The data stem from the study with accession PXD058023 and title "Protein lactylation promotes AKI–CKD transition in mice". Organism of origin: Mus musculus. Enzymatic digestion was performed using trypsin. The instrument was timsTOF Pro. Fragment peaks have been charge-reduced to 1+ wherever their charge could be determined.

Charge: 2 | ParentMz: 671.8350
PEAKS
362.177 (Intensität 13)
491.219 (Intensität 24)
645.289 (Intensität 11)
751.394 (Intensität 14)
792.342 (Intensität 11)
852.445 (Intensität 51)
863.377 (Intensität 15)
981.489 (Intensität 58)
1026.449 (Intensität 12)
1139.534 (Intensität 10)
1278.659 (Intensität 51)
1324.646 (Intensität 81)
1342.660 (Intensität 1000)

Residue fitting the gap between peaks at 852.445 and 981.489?
The gap equals 129.044 and corresponds to glutamate (E), which has a residue mass of 129.043.

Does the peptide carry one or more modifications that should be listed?
Yes, this peptide has oxidation on M1 and hydroxyisobutyrylation on K2.

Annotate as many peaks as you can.
751.394: y7+
852.445: y8+ +T
981.489: y9+ +E
362.177: b2+ +M(+15.99)K(+86.04)
491.219: b3+ +E
792.342: b6+ +TAE
863.377: b7+ +A
1026.449: b8+ +Y
1139.534: b9+ +L
645.289: b5-H2O+
1342.660: parent+

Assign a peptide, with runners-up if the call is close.
M(+15.99)K(+86.04)ETAEAYLGK, strong, 90%